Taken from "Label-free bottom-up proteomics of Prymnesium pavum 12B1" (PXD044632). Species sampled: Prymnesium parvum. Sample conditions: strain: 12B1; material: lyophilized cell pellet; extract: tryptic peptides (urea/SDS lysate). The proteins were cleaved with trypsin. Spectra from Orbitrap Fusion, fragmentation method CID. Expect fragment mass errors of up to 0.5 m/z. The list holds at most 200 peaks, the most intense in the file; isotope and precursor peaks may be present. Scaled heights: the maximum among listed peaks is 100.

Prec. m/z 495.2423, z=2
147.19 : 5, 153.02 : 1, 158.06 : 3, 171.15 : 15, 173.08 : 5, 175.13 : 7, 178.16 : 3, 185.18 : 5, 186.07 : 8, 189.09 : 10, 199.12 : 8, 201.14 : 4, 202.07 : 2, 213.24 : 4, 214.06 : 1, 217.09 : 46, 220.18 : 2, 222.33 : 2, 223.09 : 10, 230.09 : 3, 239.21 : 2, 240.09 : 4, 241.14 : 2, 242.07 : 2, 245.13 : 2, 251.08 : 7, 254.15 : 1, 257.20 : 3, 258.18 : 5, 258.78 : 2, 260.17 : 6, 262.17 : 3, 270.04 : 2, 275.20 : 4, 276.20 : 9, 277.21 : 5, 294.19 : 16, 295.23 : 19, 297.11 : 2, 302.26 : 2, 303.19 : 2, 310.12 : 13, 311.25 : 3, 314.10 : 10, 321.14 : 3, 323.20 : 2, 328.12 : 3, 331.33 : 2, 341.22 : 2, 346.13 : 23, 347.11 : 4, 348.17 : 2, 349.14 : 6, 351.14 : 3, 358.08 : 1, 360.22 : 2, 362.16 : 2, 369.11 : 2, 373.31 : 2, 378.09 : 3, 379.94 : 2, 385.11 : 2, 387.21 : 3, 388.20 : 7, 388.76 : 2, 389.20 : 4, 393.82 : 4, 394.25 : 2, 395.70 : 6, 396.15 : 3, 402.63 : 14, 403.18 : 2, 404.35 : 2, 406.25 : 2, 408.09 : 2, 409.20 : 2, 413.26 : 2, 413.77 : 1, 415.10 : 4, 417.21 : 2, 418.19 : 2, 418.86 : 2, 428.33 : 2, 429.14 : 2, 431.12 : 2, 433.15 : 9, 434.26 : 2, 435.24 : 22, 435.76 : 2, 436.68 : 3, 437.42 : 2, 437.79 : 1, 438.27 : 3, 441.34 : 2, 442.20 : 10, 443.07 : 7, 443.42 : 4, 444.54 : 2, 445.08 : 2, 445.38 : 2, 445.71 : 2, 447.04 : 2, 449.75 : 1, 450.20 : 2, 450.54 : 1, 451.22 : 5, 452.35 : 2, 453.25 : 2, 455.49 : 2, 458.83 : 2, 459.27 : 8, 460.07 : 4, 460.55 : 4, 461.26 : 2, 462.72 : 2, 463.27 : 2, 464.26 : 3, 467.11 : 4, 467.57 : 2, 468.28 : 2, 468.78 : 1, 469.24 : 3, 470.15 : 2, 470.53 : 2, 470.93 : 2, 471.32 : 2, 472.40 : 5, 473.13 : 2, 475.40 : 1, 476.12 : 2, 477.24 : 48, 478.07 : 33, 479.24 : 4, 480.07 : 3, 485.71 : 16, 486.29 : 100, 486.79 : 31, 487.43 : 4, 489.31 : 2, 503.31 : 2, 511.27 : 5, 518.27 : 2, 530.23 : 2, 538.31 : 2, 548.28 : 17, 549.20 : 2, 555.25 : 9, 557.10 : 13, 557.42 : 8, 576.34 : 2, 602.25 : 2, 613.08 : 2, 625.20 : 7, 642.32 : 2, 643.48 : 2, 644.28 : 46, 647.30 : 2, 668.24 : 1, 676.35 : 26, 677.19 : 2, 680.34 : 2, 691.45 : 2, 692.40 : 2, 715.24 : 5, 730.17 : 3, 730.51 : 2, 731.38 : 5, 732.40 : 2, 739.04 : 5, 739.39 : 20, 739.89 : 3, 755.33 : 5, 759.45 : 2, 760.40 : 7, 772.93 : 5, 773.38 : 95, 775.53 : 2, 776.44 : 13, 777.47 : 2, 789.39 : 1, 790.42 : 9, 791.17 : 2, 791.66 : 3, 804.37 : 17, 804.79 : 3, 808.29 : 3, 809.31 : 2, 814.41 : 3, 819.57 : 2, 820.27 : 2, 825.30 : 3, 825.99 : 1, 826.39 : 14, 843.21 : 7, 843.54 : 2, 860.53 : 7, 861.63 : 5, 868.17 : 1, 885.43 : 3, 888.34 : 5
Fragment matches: 147.19 is y1+ | 275.20 is y2+ | 435.24 is y3+ | 548.28 is y4+ | 676.35 is y5+ | 804.37 is y6+ | 402.63 is y6++ | 186.07 is b2+ | 314.10 is b3+ | 442.20 is b4+ | 555.25 is b5+ | 715.24 is b6+ | 826.39 is b7-NH3+ | 158.06 is a2+ | 486.29 is precursor-H2O++ | 549.20 is y4+ isotope | 677.19 is y5+ isotope
Hits:
- NAQQLC[Carbamidomethyl]QK (prob. 99%)
Molecular formula: C39H68N14O14S | Precursor error: -6.0 ppm | Matched intensity: 22% | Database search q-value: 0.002 | Order taken from the database: N1-A2